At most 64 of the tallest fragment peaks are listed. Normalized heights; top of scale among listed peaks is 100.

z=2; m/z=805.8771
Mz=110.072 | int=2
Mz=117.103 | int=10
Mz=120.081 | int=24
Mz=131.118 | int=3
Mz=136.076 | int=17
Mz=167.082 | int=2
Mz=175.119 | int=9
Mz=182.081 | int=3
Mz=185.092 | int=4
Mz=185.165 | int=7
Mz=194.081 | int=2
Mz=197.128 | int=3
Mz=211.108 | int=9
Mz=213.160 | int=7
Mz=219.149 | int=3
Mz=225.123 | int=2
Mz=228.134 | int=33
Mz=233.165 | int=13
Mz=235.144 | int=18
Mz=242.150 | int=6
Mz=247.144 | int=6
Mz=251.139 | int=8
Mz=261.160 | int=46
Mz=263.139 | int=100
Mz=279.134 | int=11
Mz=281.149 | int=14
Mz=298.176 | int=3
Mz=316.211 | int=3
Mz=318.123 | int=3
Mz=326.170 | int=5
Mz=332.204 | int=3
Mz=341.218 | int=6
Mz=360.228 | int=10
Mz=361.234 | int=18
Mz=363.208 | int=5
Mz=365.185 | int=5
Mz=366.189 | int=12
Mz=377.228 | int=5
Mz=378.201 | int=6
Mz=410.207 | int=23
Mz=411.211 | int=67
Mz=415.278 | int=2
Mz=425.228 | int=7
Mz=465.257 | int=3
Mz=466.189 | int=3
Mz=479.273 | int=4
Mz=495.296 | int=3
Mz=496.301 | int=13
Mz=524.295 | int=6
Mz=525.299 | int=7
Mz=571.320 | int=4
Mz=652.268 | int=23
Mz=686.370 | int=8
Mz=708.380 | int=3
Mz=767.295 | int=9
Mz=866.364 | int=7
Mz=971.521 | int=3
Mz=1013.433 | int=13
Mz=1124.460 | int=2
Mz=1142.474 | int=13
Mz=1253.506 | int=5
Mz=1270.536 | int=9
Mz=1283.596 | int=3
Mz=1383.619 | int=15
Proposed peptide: VQLQEFVDWMC(+57.02)R
Assignment confidence: 99%
Precursor error: +0.9 ppm
Share of listed intensity explained: 26%
Bonds covered: 9 of 11
Precursor neutral mass: 1609.740 Da
Explained peaks:
Mz=110.072 | int=2 | id=n/a
Mz=117.103 | int=10 | id=n/a
Mz=120.081 | int=24 | id=imm F
Mz=131.118 | int=3 | id=n/a
Mz=136.076 | int=17 | id=n/a
Mz=167.082 | int=2 | id=n/a
Mz=175.119 | int=9 | id=y1
Mz=182.081 | int=3 | id=n/a
Mz=185.092 | int=4 | id=n/a
Mz=185.165 | int=7 | id=n/a
Mz=194.081 | int=2 | id=n/a
Mz=197.128 | int=3 | id=n/a
Mz=211.108 | int=9 | id=b2-17
Mz=213.160 | int=7 | id=n/a
Mz=219.149 | int=3 | id=n/a
Mz=225.123 | int=2 | id=n/a
Mz=228.134 | int=33 | id=b2
Mz=233.165 | int=13 | id=n/a
Mz=235.144 | int=18 | id=n/a
Mz=242.150 | int=6 | id=n/a
Mz=247.144 | int=6 | id=n/a
Mz=251.139 | int=8 | id=n/a
Mz=261.160 | int=46 | id=n/a
Mz=263.139 | int=100 | id=n/a
Mz=279.134 | int=11 | id=n/a
Mz=281.149 | int=14 | id=n/a
Mz=298.176 | int=3 | id=n/a
Mz=316.211 | int=3 | id=n/a
Mz=318.123 | int=3 | id=y2-17
Mz=326.170 | int=5 | id=n/a
Mz=332.204 | int=3 | id=n/a
Mz=341.218 | int=6 | id=b3
Mz=360.228 | int=10 | id=n/a
Mz=361.234 | int=18 | id=n/a
Mz=363.208 | int=5 | id=n/a
Mz=365.185 | int=5 | id=n/a
Mz=366.189 | int=12 | id=n/a
Mz=377.228 | int=5 | id=n/a
Mz=378.201 | int=6 | id=n/a
Mz=410.207 | int=23 | id=n/a
Mz=411.211 | int=67 | id=n/a
Mz=415.278 | int=2 | id=n/a
Mz=425.228 | int=7 | id=n/a
Mz=465.257 | int=3 | id=n/a
Mz=466.189 | int=3 | id=y3
Mz=479.273 | int=4 | id=n/a
Mz=495.296 | int=3 | id=n/a
Mz=496.301 | int=13 | id=n/a
Mz=524.295 | int=6 | id=n/a
Mz=525.299 | int=7 | id=n/a
Mz=571.320 | int=4 | id=n/a
Mz=652.268 | int=23 | id=y4
Mz=686.370 | int=8 | id=n/a
Mz=708.380 | int=3 | id=n/a
Mz=767.295 | int=9 | id=y5
Mz=866.364 | int=7 | id=y6
Mz=971.521 | int=3 | id=n/a
Mz=1013.433 | int=13 | id=y7
Mz=1124.460 | int=2 | id=y8-18
Mz=1142.474 | int=13 | id=y8
Mz=1253.506 | int=5 | id=y9-17
Mz=1270.536 | int=9 | id=y9
Mz=1283.596 | int=3 | id=n/a
Mz=1383.619 | int=15 | id=y10

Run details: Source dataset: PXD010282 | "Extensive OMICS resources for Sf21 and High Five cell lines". Species listed for the study: Spodoptera frugiperda and Trichoplusia ni. Sample conditions: strain: Sf21; material: cells; extract: tryptic peptides, high pH reversed-phase prefractionated; method: MaxQuant Andromeda peak list, HCD FTMS. The digesting enzyme was trypsin. Multiply charged fragments may be listed at their singly charged m/z, since the data were charge-deconvoluted.